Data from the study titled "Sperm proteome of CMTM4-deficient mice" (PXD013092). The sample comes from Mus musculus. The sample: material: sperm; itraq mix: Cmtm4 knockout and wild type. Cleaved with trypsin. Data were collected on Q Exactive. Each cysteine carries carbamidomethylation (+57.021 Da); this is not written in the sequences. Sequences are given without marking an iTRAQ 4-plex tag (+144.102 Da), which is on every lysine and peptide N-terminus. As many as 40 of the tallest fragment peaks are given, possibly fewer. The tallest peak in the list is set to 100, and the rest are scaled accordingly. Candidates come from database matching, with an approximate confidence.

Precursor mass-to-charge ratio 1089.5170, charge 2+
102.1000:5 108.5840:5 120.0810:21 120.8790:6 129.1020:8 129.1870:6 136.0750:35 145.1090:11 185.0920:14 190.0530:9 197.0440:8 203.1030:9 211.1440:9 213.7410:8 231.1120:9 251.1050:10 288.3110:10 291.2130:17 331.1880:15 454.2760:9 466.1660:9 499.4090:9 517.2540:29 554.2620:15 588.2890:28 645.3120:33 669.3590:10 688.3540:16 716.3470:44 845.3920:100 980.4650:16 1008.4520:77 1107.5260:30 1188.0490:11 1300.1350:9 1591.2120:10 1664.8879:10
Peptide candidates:
  WGEAGAEYVVESTGVFTTM: very high
Share of listed intensity explained: 69%
Bond coverage: 9 of 18
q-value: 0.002
Neutral mass: 2177.019 Da
Termini: one end was not made by the enzyme
Fragment ions:
120.0810 immonium F
136.0750 immonium Y
145.1090 tag ion
185.0920 int. TT-H2O
203.1030 int. TT
251.1050 y2
331.1880 b1
517.2540 b3
588.2890 b4
645.3120 b5
688.3540 a6
716.3470 b6
845.3920 b7
1008.4520 b8
1107.5260 b9